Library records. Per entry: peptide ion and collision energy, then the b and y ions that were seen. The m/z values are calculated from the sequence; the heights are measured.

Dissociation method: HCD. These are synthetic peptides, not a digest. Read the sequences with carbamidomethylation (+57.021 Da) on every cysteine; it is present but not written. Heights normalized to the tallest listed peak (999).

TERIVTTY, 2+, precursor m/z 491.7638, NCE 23
```
mass=182.081;height=839 y1
mass=231.098;height=30 b2
mass=283.129;height=509 y2
mass=300.179;height=10 b5++
mass=350.703;height=50 b6++
mass=384.177;height=140 y3
mass=401.227;height=80 b7++
mass=500.283;height=70 b4
mass=599.351;height=529 b5
mass=700.399;height=619 b6
mass=752.430;height=60 y6
mass=801.446;height=999 b7
mass=881.473;height=20 y7
```

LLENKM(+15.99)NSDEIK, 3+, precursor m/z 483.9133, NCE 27
```
mass=147.113;height=450 y1
mass=227.175;height=509 b2
mass=260.197;height=390 y2
mass=389.239;height=160 y3
mass=504.266;height=340 y4
mass=547.761;height=390 y9++
mass=591.298;height=450 y5
mass=595.772;height=60 b10++
mass=612.282;height=749 y10++
mass=668.824;height=999 y11++
mass=705.341;height=410 y6
mass=852.377;height=300 y7
```

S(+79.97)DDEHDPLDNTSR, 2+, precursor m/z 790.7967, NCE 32
```
mass=175.119;height=40 y1
mass=262.151;height=20 y2
mass=363.199;height=20 y3
mass=477.242;height=210 y4
mass=527.749;height=180 y9++
mass=592.269;height=150 y5
mass=649.784;height=90 y11++
mass=664.161;height=30 b5
mass=705.353;height=20 y6
mass=707.297;height=40 y12++
mass=779.188;height=50 b6
mass=802.405;height=999 y7
mass=917.432;height=310 y8
mass=1054.491;height=60 y9
mass=1183.534;height=10 y10
```

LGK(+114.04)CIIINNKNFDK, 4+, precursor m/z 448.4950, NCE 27
```
mass=147.113;height=120 y1
mass=171.113;height=50 b2
mass=207.129;height=30 b3++
mass=262.140;height=60 y2
mass=287.144;height=60 b4++
mass=326.177;height=10 y5++
mass=343.686;height=30 b5++
mass=369.205;height=30 y9+++
mass=383.198;height=40 y6++
mass=400.228;height=10 b6++
mass=409.208;height=50 y3
mass=413.251;height=50 b3
mass=440.220;height=320 y7++
mass=496.762;height=999 y8++
mass=523.251;height=130 y4
mass=540.956;height=160 y12+++
mass=553.304;height=819 y9++
mass=559.963;height=340 y13+++
mass=573.281;height=170 b4
mass=609.846;height=170 y10++
mass=651.346;height=80 y5
mass=686.365;height=250 b5
mass=689.861;height=200 y11++
mass=765.389;height=160 y6
mass=799.449;height=40 b6
mass=810.930;height=50 y12++
mass=879.432;height=370 y7
mass=992.516;height=120 y8
mass=1105.600;height=50 y9
```

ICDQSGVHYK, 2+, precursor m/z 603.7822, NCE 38
```
mass=147.113;height=210 y1
mass=274.122;height=340 b2
mass=310.176;height=450 y2
mass=389.149;height=120 b3
mass=447.235;height=999 y3
mass=546.303;height=100 y4
mass=547.240;height=110 y9++
mass=603.325;height=579 y5
mass=690.357;height=539 y6
mass=760.329;height=20 b7
mass=818.416;height=230 y7
mass=897.388;height=20 b8
mass=933.442;height=679 y8
mass=1093.473;height=440 y9
```

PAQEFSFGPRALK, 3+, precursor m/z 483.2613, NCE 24
```
mass=147.113;height=133 y1
mass=169.097;height=333 b2
mass=297.156;height=133 b3
mass=394.742;height=67 y7++
mass=426.198;height=133 b4
mass=438.259;height=67 y8++
mass=511.793;height=200 y9++
mass=576.314;height=400 y10++
mass=584.388;height=67 y5
mass=594.793;height=200 b11++
mass=640.343;height=932 y11++
mass=641.409;height=200 y6
mass=651.336;height=133 b12++
mass=675.862;height=999 y12++
mass=788.478;height=67 y7
mass=875.510;height=67 y8
```

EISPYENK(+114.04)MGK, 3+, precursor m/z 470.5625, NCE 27
```
mass=147.113;height=130 y1
mass=204.134;height=190 y2
mass=243.134;height=50 b2
mass=289.160;height=30 y4++
mass=335.175;height=190 y3
mass=346.181;height=50 y5++
mass=492.234;height=110 y7++
mass=540.761;height=999 y8++
mass=577.313;height=60 y4
mass=584.277;height=579 y9++
mass=691.356;height=190 y5
mass=820.398;height=230 y6
mass=983.461;height=190 y7
```

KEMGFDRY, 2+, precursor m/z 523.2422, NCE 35
```
mass=182.081;height=62 y1
mass=258.145;height=140 b2
mass=338.182;height=359 y2
mass=389.185;height=78 b3
mass=432.705;height=31 b7++
mass=453.209;height=62 y3
mass=459.195;height=31 y7++
mass=600.278;height=62 y4
mass=657.299;height=437 y5
mass=708.302;height=31 b6
mass=788.340;height=999 y6
mass=917.382;height=733 y7
```

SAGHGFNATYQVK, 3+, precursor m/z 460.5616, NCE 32
```
mass=147.113;height=340 y1
mass=159.076;height=190 b2
mass=246.181;height=529 y2
mass=269.155;height=40 y4++
mass=319.679;height=70 y5++
mass=336.148;height=80 b7++
mass=353.157;height=130 b4
mass=371.667;height=40 b8++
mass=374.240;height=250 y3
mass=410.178;height=120 b5
mass=422.191;height=10 b9++
mass=537.303;height=999 y4
mass=557.247;height=240 b6
mass=582.793;height=40 y10++
mass=611.304;height=30 y11++
mass=638.351;height=699 y5
mass=646.823;height=20 y12++
mass=671.290;height=440 b7
mass=709.388;height=200 y6
mass=742.327;height=230 b8
mass=823.431;height=40 y7
mass=843.374;height=20 b9
mass=970.499;height=30 y8
mass=1027.521;height=60 y9
```

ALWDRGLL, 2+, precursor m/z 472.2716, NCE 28
```
mass=132.102;height=90 y1
mass=185.128;height=130 b2
mass=245.186;height=10 y2
mass=371.208;height=10 b3
mass=380.211;height=80 y6++
mass=436.753;height=30 y7++
mass=458.309;height=40 y4
mass=573.336;height=190 y5
mass=699.357;height=50 b6
mass=759.415;height=999 y6
mass=812.441;height=100 b7
mass=872.499;height=30 y7
```